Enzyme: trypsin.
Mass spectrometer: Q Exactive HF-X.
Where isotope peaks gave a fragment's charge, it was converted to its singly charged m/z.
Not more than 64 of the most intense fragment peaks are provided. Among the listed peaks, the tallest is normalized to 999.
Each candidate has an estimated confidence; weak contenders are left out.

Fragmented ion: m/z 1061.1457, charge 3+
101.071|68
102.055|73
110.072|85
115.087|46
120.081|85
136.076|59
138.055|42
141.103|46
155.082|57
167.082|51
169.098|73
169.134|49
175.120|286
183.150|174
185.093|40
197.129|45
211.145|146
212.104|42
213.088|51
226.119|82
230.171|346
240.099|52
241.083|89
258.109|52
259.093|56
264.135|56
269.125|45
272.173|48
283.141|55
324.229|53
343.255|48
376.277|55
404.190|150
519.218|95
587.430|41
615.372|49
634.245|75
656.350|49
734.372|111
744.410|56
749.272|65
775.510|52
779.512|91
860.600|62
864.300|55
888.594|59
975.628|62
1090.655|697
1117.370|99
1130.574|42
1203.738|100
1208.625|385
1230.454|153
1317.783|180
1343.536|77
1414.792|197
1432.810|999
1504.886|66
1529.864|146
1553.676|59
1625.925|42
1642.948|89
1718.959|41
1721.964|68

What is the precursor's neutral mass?
Result 3180.415 Da; calc: (m/z − 1.00728) × 3.

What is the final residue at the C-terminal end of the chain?
That is arginine (R).

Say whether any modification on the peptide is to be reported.
Yes. To report: a TMT 6/10/11-plex tag on the N-terminus, a TMT 6/10/11-plex tag on K1, phosphorylation on S14 and phosphorylation on S15.

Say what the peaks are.
ion	m/z
y1	175.120
y3	404.190
y4	519.218
y5	634.245
y6	749.272
y7	864.300
b1	587.430
b3	775.510
b4	888.594
b5	975.628
b6	1090.655
b7	1203.738
b8	1317.783
b9	1432.810
b10	1529.864
b11	1642.948
b9-H2O	1414.792
b11-NH3	1625.925
a4	860.600
PI-CO internal	183.150
DP-CO internal	185.093
PI internal	211.145
DP internal	213.088
PII internal	324.229
tag ion	230.171

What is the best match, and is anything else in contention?
1. [TMT6plex]-K[TMT6plex]TSLSDLNDPIILS[Phospho]S[Phospho]DDDDDNDR, probability 0.99